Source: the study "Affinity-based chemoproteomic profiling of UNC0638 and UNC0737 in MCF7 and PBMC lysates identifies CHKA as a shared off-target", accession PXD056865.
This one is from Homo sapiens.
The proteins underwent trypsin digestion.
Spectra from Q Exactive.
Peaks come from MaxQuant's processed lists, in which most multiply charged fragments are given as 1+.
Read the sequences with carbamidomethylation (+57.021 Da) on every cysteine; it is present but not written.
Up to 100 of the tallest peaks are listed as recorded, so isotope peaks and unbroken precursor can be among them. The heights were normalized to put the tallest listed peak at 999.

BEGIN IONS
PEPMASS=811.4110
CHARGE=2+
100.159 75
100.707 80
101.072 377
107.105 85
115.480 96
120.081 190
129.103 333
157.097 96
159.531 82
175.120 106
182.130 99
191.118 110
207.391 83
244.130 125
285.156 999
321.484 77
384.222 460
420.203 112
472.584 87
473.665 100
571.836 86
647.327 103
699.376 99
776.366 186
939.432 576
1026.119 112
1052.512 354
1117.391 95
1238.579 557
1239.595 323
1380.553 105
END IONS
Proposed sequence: (+43.01)-IQVWLYEQVNMR
How sure: fairly high, 90%
Runners-up: none
Molecular formula: C73H112N20O20S | Monoisotopic mass: 1620.8082 Da | Precursor mass error: -0.5 ppm | Explained intensity: 67% | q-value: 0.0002 | Protein match: Small nuclear ribonucleoprotein E (SNRPE, P62304)
Peak identities: immonium Q 101.07 | a1 129.10 | b1 157.10 | y1 175.12 | b2 285.16 | b3 384.22 | y3 420.20 | y5 647.33 | y6 776.37 | y7 939.43 | y8 1052.51 | y9 1238.58